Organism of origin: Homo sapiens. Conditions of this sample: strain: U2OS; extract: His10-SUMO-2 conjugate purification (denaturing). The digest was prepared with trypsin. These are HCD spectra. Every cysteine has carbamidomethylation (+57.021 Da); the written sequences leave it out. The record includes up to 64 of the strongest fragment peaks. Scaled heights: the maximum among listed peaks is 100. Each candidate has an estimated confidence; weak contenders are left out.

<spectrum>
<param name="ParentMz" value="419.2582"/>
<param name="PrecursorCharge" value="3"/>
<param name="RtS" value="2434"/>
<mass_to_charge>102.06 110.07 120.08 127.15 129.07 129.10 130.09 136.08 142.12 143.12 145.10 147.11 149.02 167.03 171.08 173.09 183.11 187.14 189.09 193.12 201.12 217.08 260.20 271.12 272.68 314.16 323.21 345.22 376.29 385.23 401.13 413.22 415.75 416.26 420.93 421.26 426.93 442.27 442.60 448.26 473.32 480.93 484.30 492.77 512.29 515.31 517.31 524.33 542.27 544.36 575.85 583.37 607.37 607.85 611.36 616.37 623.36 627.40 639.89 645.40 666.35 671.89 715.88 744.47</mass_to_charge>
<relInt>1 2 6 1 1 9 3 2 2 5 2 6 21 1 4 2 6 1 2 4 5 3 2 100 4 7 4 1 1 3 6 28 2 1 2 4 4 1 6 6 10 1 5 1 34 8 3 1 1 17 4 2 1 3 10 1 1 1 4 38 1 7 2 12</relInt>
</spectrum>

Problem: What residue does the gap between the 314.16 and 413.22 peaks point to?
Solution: Gap of 99.06 observed, consistent with residue mass 99.07 for valine (V).

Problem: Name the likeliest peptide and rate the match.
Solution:
1) [Carbamyl]-RNVVVTAIRGK [0.99]

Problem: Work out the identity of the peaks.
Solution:
147.11  y1+
473.32  y4+
544.36  y5+
272.68  y5++
645.40  y6+
323.21  y6++
744.47  y7+
314.16  b2+
413.22  b3+
512.29  b4+
611.36  b5+
129.10  y1-H2O+
130.09  y1-NH3+
627.40  y6-H2O+
385.23  a3+
484.30  a4+
583.37  a5+
145.10  internal TA-CO
173.09  internal TA
183.11  internal VT-H2O
201.12  internal VT

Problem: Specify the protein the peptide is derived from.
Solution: Transcriptional repressor NF-X1 (NFX1, Q12986), residues 1054 to 1064.

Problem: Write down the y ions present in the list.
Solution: y1, y4, y5, y6 and y7.

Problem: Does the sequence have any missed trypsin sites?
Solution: Count: 2. Location: after R1 and R9.

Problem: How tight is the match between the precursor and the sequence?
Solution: The calculated m/z is 419.2580, so the error is +0.6 ppm.